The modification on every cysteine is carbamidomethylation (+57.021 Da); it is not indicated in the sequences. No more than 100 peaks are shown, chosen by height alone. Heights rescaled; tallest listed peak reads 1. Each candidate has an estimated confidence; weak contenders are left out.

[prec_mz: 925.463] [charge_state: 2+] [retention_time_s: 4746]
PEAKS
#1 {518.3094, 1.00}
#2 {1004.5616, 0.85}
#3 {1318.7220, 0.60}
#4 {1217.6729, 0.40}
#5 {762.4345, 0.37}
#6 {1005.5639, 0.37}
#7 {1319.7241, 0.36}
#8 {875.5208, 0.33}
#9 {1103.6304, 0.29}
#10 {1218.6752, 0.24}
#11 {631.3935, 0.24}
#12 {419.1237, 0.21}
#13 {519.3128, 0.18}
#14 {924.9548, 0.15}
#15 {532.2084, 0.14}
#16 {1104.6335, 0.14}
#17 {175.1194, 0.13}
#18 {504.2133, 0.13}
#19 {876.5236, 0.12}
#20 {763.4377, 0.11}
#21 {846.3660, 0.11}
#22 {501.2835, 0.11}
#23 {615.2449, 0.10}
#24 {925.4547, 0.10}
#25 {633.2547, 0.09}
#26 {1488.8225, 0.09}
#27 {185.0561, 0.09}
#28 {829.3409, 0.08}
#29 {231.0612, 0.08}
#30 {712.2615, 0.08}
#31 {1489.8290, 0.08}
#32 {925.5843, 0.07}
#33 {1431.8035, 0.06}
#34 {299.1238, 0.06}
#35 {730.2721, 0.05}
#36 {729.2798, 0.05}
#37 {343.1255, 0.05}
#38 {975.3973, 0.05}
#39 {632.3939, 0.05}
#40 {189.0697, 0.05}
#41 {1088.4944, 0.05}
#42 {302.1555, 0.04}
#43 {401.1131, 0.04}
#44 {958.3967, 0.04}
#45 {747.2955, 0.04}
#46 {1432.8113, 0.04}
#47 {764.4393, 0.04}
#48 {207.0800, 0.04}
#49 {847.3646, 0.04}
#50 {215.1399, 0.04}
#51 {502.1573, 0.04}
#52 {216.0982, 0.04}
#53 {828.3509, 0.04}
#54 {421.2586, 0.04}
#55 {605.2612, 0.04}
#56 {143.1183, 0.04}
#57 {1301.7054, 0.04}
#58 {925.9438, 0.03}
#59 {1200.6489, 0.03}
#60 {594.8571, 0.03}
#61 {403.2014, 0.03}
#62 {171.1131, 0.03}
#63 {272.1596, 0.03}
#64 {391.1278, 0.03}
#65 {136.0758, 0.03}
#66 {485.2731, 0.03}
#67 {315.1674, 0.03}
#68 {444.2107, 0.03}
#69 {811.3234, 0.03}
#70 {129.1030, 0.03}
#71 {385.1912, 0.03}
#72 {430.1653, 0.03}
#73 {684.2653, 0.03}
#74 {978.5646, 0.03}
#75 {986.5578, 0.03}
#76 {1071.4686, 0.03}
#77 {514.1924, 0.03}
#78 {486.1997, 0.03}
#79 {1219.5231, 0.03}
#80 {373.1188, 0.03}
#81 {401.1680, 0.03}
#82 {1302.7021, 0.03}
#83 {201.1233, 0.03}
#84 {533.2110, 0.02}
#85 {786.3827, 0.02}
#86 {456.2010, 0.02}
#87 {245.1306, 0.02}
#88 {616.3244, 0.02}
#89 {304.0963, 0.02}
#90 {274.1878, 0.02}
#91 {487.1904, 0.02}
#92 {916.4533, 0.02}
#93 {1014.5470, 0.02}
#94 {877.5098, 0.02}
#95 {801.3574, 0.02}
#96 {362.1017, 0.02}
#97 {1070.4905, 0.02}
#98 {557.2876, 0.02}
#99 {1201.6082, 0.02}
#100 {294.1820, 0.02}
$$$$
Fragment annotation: y1 +R = 175.1194; y2 +V = 274.1878; y3 +F = 421.2586; y4 +P = 518.3094; y5 +I = 631.3935; y6 +M = 762.4345; y7 +I = 875.5208; y8 +E = 1004.5616; y9 +V = 1103.6304; y10 +N = 1217.6729; y11 +T = 1318.7220; y12 +L = 1431.8035; y13 +G = 1488.8225; b2 +N[Deamidated]D = 231.0612; b3 +M = 362.1017; b4 +G = 419.1237; b5 +L = 532.2084; b6 +T = 633.2547; b7 +N = 747.2955; b8 +V = 846.3660; b10 +EI = 1088.4944; y4-NH3 = 501.2835; y8-H2O = 986.5578; y10-NH3 = 1200.6489; y11-NH3 = 1301.7054; b4-H2O = 401.1131; b5-H2O = 514.1924; b6-H2O = 615.2449; b7-NH3 = 730.2721; b8-H2O = 828.3509; b8-NH3 = 829.3409; b10-H2O = 1070.4905; b10-NH3 = 1071.4686; a4 = 391.1278; a5 = 504.2133; a6 = 605.2612; p-H2O 2+ = 916.4533; p 2+ = 925.4547; GL-CO internal = 143.1183; GL internal = 171.1131; MG internal = 189.0697; LT internal = 215.1399; TN internal = 216.0982; IM internal = 245.1306; GLT internal = 272.1596; MGL internal = 302.1555; DMG internal = 304.0963; TNV internal = 315.1674; MGLT internal = 403.2014; TNVE internal = 444.2107; y4 iso1 = 519.3128; b5 iso1 = 533.2110; y5 iso1 = 632.3939; y6 iso1 = 763.4377; y6 iso2 = 764.4393; b8 iso1 = 847.3646; y7 iso1 = 876.5236; p 2+ iso1 = 925.9438; y8 iso1 = 1005.5639; y9 iso1 = 1104.6335; y10 iso1 = 1218.6752; y11-NH3 iso1 = 1302.7021; y11 iso1 = 1319.7241; y12 iso1 = 1432.8113; y13 iso1 = 1489.8290
Sequences that fit: {"N[Deamidated]DMGLTNVEIMIPFVR": 0.99}
Bonds covered: 14 of 15 | Taxon: Photorhabdus laumondii | Observed mass: 1848.911 Da | Order not shown by the fragments: N1-D2

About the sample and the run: The sample material stems from Photorhabdus laumondii. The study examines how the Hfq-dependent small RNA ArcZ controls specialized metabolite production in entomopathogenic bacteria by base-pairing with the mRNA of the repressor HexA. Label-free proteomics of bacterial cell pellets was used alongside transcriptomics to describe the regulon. The digesting enzyme was trypsin. MS used: Q Exactive.